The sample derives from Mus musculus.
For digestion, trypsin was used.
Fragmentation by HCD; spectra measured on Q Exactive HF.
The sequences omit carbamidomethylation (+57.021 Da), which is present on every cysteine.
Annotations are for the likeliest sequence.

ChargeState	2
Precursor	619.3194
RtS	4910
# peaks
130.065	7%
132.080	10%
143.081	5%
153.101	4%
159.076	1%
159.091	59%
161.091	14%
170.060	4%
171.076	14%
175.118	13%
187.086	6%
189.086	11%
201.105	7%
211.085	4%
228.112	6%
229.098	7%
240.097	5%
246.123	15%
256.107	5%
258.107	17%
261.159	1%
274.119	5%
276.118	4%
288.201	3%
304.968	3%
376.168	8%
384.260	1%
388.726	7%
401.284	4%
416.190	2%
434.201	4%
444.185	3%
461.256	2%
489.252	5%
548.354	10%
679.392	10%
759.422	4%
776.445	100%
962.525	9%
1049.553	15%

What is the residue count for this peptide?
10 residues.

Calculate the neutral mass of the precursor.
1236.624 Da. Working: subtract the proton mass 1.00728 from the m/z, then multiply by 2.

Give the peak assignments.
159.09: imm(W)
161.09: a2
171.08: b2-H2O
175.12: y1
189.09: b2
201.11: internal PM-CO
229.10: internal PM
246.12: internal SW-CO
256.11: internal SW-H2O
258.11: b3-H2O
261.16: internal FL
274.12: internal SW
276.12: b3
288.20: y2
376.17: internal PMF
384.26: y3-NH3
388.73: y6(2+)
401.28: y3
444.19: b4-H2O
489.25: internal PMFL
548.35: y4
679.39: y5
759.42: y6-NH3
776.45: y6
962.53: y7
1049.55: y8

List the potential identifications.
TSSWPMFLLR
Conf.: 99%

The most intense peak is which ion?
The signal at m/z 776.445 corresponds to y6, namely the last 6 residues (PMFLLR), charge 1+.

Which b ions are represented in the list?
b2 and b3.